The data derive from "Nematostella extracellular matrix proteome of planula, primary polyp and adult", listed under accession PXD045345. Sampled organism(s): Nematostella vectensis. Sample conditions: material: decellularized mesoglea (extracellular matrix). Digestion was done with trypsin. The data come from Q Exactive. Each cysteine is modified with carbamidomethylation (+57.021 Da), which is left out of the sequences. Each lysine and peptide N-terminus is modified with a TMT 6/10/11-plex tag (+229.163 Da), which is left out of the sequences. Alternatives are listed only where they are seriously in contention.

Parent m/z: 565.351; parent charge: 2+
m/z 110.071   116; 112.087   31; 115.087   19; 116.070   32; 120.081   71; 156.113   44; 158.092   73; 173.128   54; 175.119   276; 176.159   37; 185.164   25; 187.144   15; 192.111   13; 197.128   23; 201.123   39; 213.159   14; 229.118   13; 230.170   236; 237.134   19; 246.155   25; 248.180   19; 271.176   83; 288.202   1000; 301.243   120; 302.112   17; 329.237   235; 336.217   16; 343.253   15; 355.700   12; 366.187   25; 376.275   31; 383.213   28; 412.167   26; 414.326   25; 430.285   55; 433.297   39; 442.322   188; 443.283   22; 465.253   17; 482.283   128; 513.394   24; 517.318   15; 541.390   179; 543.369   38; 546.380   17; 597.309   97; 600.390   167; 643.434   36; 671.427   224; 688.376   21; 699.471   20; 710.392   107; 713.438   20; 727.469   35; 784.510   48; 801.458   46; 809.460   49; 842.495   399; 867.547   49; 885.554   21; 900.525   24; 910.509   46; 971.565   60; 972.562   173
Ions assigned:
* 112.087 = immonium R-NH3
* 158.092 = y1-NH3+
* 175.119 = y1+
* 185.164 = internal-IV-CO
* 201.123 = internal-DL-CO
* 213.159 = internal-IV
* 229.118 = internal-DL
* 230.170 = intact tag
* 271.176 = y2-NH3+
* 288.202 = y2+
* 301.243 = a1+
* 302.112 = internal-WD
* 329.237 = b1+
* 414.326 = a2+
* 442.322 = b2+
* 513.394 = a3+
* 541.390 = b3+
* 688.376 = y5+
* 699.471 = a4+
* 727.469 = b4+
* 801.458 = y6+
* 842.495 = b5+
Putative peptide: VIVWDLR
Match probability: 98%
Elemental formula: C51[13C]4H89N12[15N]O12
Matched intensity: 60%
Bonds covered: 6 of 6
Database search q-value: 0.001
Source protein: Pre-mRNA processing factor 4 (PRP4)-like domain-containing protein (NEMVEDRAFT_v1g241701, A7RZ49)
Position in protein: 425-431
Taxon: Nematostella vectensis
Neutral mass: 1128.687 Da